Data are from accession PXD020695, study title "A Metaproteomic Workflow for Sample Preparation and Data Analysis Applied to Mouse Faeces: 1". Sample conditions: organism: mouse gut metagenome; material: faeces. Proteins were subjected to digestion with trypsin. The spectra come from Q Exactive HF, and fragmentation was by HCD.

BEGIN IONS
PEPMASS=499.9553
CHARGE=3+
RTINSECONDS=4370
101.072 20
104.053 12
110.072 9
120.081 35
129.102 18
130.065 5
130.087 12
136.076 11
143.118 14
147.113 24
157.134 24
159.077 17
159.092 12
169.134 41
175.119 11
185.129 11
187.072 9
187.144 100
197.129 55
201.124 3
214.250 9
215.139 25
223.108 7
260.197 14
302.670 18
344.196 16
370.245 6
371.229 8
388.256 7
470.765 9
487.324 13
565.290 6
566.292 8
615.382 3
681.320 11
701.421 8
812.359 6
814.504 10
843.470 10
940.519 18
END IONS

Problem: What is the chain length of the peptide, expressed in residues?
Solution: It has 14 residues.

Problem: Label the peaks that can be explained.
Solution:
147.113  y1+
260.197  y2+
388.256  y3+
487.324  y4+
615.382  y5+
843.470  y8+
940.519  y9+
470.765  y9++
215.139  b2+
129.102  y1-H2O+
130.087  y1-NH3+
370.245  y3-H2O+
371.229  y3-NH3+
197.129  b2-H2O+
187.144  a2+
344.196  internal PVF
101.072  imm. Q
120.081  imm. F

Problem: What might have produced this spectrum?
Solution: TLPVFPGGNQVQIK
P(correct): 99%

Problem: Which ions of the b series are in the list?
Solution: b2.

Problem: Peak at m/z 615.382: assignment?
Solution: m/z 615.382, ion y5+, the last 5 residues (QVQIK), charge 1+.

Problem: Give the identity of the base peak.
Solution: The identity of the m/z 187.144 peak is a2+: the first 2 residues (TL), charge 1+, minus CO.